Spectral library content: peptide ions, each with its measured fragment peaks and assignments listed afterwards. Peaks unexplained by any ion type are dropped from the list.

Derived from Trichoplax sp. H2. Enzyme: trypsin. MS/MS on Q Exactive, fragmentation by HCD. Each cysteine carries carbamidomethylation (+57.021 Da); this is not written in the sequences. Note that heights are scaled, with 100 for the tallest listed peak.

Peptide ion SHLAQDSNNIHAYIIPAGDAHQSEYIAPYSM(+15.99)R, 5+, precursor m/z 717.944
303.155(13) "y5-CH4SO++";
335.154(82) "y5++";
338.181(27) "b3";
345.188(6) "y3-CH4SO";
370.673(15) "y6++";
409.184(9) "y3";
409.226(6) "b4";
508.251(16) "y4-CH4SO";
572.248(19) "y4";
605.303(64) "y5-CH4SO";
609.287(11) "b11++";
644.802(14) "b12++";
645.306(15) "b12++ iso1";
652.301(8) "b6";
669.302(100) "y5";
676.336(12) "y6-CH4SO";
726.337(35) "b13++";
740.340(15) "y6";
782.880(43) "b14++";
785.375(4) "b22+++";
814.396(3) "b23+++";
814.724(5) "b23+++ iso1";
839.417(29) "b15++";
857.402(27) "b24+++";
911.760(20) "b25+++";
949.777(6) "y25+++";
954.933(6) "y17++";
1009.479(3) "b19++";
1080.506(7) "b10"
Match probability: 99%

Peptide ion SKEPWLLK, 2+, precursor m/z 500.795
70.066(14) "Imm-P";
84.045(16) "Imm-E-H2O";
84.081(32) "Imm-K-NH3";
86.097(72) "Imm-L/I";
102.055(16) "Imm-E";
129.102(100) "y1-H2O";
130.086(11) "y1-NH3";
147.113(23) "y1";
198.124(3) "b2-H2O";
199.106(4) "b2-NH3";
216.133(18) "b2";
260.195(5) "y2";
327.166(3) "b3-H2O";
345.176(14) "b3";
373.279(7) "y3";
397.222(11) "int PWL";
656.410(28) "y5";
741.392(8) "b6";
767.437(12) "y6-H2O";
785.451(12) "y6"
Match probability: 98%

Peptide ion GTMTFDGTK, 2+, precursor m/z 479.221
74.061(19) "Imm-T";
84.081(64) "Imm-K-NH3";
88.040(4) "Imm-D";
104.053(100) "Imm-M";
120.081(15) "Imm-F";
129.102(60) "y1-H2O";
130.086(16) "y1-NH3";
131.081(41) "a2";
141.066(5) "b2-H2O";
147.113(33) "y1";
159.077(22) "b2";
205.100(12) "int TM-CO";
215.085(3) "int TM-H2O";
233.096(6) "int TM";
272.107(4) "b3-H2O";
305.182(20) "y3";
400.186(6) "y7++";
420.209(11) "y4";
567.276(18) "y5";
668.326(30) "y6";
799.367(6) "y7"
Match probability: 99%

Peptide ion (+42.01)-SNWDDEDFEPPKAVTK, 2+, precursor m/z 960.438
147.112(19) "y1";
159.091(60) "Imm-W";
216.098(4) "a2";
226.082(21) "b2-H2O";
244.091(4) "b2";
248.160(7) "y2";
323.208(19) "int PPK";
347.231(5) "y3";
394.243(5) "int PPKA";
402.175(16) "a3";
417.139(4) "int WDD";
418.266(9) "y4";
430.173(14) "b3";
493.313(9) "int PPKAV";
531.181(5) "int NWDD";
594.362(8) "int PPKAVT";
643.197(4) "b5-NH3";
643.411(14) "y6";
722.454(6) "y7-H2O";
740.465(100) "y7";
869.500(15) "y8";
1016.583(7) "y9";
1473.658(6) "y13-NH3";
1490.699(15) "y13"
Match probability: 99%

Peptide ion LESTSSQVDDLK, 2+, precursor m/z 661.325
101.071(4) "Imm-Q";
102.055(9) "Imm-E";
129.102(27) "y1-H2O";
130.086(9) "y1-NH3";
147.113(15) "y1";
215.139(100) "a2";
243.133(54) "b2";
260.196(13) "y2";
375.224(9) "y3";
490.246(9) "y4";
589.318(4) "y5";
717.365(10) "y6";
804.404(9) "y7";
891.441(22) "y8";
992.473(12) "y9";
1079.516(32) "y10"
Match probability: 99%